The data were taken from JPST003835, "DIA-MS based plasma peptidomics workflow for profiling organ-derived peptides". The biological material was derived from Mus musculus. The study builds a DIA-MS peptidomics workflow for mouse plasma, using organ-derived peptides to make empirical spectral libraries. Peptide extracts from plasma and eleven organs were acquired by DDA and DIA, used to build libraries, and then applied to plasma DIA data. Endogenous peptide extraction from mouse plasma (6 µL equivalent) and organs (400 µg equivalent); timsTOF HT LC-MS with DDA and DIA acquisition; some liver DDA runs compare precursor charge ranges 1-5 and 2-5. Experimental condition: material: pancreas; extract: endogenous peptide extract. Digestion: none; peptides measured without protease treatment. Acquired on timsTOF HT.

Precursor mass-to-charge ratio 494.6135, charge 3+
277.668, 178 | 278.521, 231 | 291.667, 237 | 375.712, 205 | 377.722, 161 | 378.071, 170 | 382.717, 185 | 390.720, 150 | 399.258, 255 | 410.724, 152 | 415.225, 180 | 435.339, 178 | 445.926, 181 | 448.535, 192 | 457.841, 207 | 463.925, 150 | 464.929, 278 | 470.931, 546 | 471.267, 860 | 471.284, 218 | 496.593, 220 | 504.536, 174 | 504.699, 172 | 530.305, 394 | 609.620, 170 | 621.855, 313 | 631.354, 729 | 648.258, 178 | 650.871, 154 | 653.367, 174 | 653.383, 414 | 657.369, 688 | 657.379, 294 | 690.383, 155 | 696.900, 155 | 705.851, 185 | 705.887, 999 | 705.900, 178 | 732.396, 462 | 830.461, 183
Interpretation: APASRGLPTTAQRVG 99%
PTMs: none | Formula: C62H108N22O20 | Precursor mass error: +5.2 ppm | Share of listed intensity explained: 43% | Protein: Polyadenylate-binding protein (Pabpc4, Q6PHQ9) | Position in protein: 471-485 | Taxon: Mus musculus | Measured neutral mass: 1480.819 Da | Residues the ladder does not order: S4-L7, A11-G15
Identified fragments: 375.712 b8^2+, 415.225 y8^2+, 470.931 y14^3+, 471.267 y14^3+ iso1, 530.305 y5, 621.855 y12^2+, 631.354 y6, 653.367 b7, 657.369 y13^2+, 696.900 y14-H2O^2+, 705.900 y14^2+, 732.396 y7